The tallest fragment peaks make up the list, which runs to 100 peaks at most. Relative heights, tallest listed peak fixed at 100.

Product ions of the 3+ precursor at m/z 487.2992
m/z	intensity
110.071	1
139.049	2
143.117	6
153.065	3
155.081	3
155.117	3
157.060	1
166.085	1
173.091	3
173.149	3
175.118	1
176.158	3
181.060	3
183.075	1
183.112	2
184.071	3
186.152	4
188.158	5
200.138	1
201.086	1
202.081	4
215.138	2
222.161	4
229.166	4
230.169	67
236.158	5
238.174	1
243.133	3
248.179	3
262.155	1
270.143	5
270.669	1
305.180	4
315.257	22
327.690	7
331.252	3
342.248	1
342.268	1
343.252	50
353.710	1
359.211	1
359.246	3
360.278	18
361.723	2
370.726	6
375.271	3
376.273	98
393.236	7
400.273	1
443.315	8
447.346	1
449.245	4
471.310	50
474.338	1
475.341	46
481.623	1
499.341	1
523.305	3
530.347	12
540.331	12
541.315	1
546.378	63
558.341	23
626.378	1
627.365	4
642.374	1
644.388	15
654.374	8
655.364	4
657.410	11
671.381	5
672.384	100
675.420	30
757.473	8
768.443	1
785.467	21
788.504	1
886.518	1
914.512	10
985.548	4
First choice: [TMT6plex]-LQSNIEAVK[TMT6plex]
Confidence: 99%
Modifications: a TMT 6/10/11-plex tag on the N-terminus and a TMT 6/10/11-plex tag on K9 | Elemental formula: C59[13C]8H116N14[15N]2O19 | Share of listed intensity explained: 82% | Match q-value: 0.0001 | Neutral mass: 1458.876 Da | Order not shown by the fragments: none
Identified fragments: {"EA-CO internal": 173.09, "EA-H2O internal": 183.08, "SN-H2O internal": 184.07, "EA internal": 201.09, "SN internal": 202.08, "IE-CO internal": 215.14, "cleaved tag": 230.17, "y2 2+": 238.17, "IE internal": 243.13, "a1": 315.26, "b1": 343.25, "y1-NH3": 359.25, "y1": 376.27, "a2": 443.32, "b2": 471.31, "y2": 475.34, "p-NH3 3+": 481.62, "a3": 530.35, "b3-H2O": 540.33, "b3-NH3": 541.32, "y3": 546.38, "b3": 558.34, "a4": 644.39, "b4-H2O": 654.37, "y4-H2O": 657.41, "b4": 672.38, "y4": 675.42, "a5": 757.47, "b5-NH3": 768.44, "b5": 785.47, "y5": 788.50, "a6": 886.52, "b6": 914.51, "b7": 985.55}

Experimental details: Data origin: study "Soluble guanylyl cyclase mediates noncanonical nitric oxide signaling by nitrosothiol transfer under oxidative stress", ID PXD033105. Organisms in this study: Mus musculus and Rattus norvegicus. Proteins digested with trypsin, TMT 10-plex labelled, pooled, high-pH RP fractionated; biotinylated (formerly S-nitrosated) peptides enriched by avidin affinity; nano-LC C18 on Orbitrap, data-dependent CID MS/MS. The protease used was trypsin. Spectra were acquired on Q Exactive HF.